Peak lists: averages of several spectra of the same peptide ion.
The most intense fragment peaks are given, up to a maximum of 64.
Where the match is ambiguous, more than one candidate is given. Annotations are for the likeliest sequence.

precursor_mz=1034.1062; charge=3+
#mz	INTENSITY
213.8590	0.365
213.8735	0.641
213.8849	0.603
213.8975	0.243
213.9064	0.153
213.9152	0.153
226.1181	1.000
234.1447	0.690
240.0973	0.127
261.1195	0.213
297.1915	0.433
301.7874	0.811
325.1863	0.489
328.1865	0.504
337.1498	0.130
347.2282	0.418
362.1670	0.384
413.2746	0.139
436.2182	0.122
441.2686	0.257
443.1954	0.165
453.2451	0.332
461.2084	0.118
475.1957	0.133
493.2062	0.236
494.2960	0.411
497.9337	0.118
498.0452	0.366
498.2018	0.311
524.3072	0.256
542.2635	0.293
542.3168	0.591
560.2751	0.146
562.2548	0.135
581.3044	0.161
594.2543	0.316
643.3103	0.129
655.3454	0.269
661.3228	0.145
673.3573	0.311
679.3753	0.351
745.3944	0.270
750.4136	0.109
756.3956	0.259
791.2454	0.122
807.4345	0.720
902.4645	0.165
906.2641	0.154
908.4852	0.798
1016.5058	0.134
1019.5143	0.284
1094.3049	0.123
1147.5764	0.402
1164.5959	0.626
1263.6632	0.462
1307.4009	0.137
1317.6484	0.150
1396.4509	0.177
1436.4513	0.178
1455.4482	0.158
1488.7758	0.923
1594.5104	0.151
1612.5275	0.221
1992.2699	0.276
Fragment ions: 226.1181 is int(PGA), 1488.7758 is y15, 908.4852 is y9, 807.4345 is y8, 234.1447 is y2, 1164.5959 is y11, 325.1863 is int(PGAV), 1263.6632 is y12, 347.2282 is y3, 494.2960 is y4, 1147.5764 is y11-NH3, 679.3753 is y6, 453.2451 is int(PGAVQ), 1019.5143 is y10-NH3, 1612.5275 is b15, 1396.4509 is b13, 581.3044 is int(PGAVQQ), 1594.5104 is b15-H2O, 1307.4009 is b12-H2O, 750.4136 is y7
Assignment: SAPSC(cam)GNC(cam)DDTC(cam)ASEPGAVQQTGANAFLSK
Certainty: 0.90
PTMs: carbamidomethylation on C5, carbamidomethylation on C8 and carbamidomethylation on C12 | Molecular formula: C123H194N38O50S3 | Monoisotopic mass: 3099.2968 Da | Cleavages seen: 11 of 29 | Source protein: Iron-sulfur cluster assembly protein SufB (sufB, P77522) | Residues: 92-121 | Taxon: Escherichia coli

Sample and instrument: Material from Escherichia coli was analysed. MS/MS fragmentation: HCD.